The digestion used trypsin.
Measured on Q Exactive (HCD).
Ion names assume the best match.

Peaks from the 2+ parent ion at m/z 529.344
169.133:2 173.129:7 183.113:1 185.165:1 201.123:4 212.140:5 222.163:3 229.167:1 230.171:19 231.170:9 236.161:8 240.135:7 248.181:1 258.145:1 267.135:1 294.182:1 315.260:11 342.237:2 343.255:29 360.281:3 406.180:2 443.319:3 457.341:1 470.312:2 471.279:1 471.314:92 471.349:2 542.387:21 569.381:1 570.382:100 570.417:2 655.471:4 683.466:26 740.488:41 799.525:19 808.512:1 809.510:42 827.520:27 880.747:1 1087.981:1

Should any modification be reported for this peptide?
Yes, record a TMT 6/10/11-plex tag on the N-terminus.

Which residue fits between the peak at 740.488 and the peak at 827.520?
The difference is 87.032, which corresponds to serine (S), residue mass 87.032.

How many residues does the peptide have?
Number of residues: 8.

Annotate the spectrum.
y2+ +LV = 231.17 | b1+ +[+229.1629]-I = 343.26 | b2+ +Q = 471.31 | b3+ +V = 570.38 | b4+ +L = 683.47 | b5+ +G = 740.49 | b6+ +S = 827.52 | b6-H2O+ = 809.51 | a1+ = 315.26 | a2+ = 443.32 | a3+ = 542.39 | a4+ = 655.47 | a6+ = 799.53 | int(SL-CO) = 173.13 | int(SL-H2O) = 183.11 | int(SL) = 201.12 | int(LGS-H2O) = 240.14 | int(LGS) = 258.15 | whole tag = 230.17

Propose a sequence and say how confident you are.
1. [+229.1629]-IQVLGSLV, 99%

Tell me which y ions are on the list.
y2.

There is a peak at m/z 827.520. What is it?
The peak at m/z 827.520 is assigned to b6+, which represents the first 6 residues (IQVLGS), charge 1+.

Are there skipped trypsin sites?
No missed sites.

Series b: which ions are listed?
b1, b2, b3, b4, b5 and b6.